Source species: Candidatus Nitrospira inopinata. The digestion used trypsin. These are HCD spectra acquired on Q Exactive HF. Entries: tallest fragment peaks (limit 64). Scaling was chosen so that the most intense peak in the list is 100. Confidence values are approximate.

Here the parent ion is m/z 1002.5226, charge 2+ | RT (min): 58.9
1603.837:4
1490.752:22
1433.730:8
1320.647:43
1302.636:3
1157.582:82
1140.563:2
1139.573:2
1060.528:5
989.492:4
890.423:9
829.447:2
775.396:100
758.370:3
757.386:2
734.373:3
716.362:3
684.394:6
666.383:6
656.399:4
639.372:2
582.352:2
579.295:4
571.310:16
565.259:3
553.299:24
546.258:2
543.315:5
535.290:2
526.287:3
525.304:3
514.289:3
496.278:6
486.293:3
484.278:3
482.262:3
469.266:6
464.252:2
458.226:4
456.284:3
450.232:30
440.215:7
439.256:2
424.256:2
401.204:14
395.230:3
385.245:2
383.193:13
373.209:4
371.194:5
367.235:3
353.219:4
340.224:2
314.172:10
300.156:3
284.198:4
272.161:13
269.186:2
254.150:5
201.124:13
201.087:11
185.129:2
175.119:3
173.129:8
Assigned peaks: 173.13 (a2); 175.12 (y1); 185.13 (LA internal); 201.09 (AE internal); 201.12 (b2); 254.15 (b3-H2O); 272.16 (b3); 284.20 (LGI internal); 300.16 (ELG internal); 314.17 (LAE internal); 371.19 (AELG internal); 373.21 (a4); 383.19 (b4-H2O); 401.20 (b4); 450.23 (y4); 486.29 (a5); 496.28 (b5-H2O); 514.29 (b5); 543.32 (a6); 553.30 (b6-H2O); 565.26 (y5); 571.31 (b6); 579.30 (y11²⁺); 656.40 (a7); 666.38 (b7-H2O); 684.39 (b7); 757.39 (y7-H2O); 758.37 (y7-NH3); 775.40 (y7); 829.45 (b8-H2O); 890.42 (y8); 989.49 (y9); 1060.53 (y10); 1139.57 (y11-H2O); 1140.56 (y11-NH3); 1157.58 (y11); 1302.64 (y12-H2O); 1320.65 (y12); 1433.73 (y13); 1490.75 (y14); 1603.84 (y15)
Sequence: SLAELGIYPAVDPLDSTSR - 99%
Modifications: none
Molecular formula: C88H142N22O31
Calculated monoisotopic mass: 2003.0211 Da
Precursor mass error: +4.7 ppm
Species: Candidatus Nitrospira
Precursor neutral mass: 2003.031 Da
Stretches of unproven order: S1-L2, P13-L14, S16-S18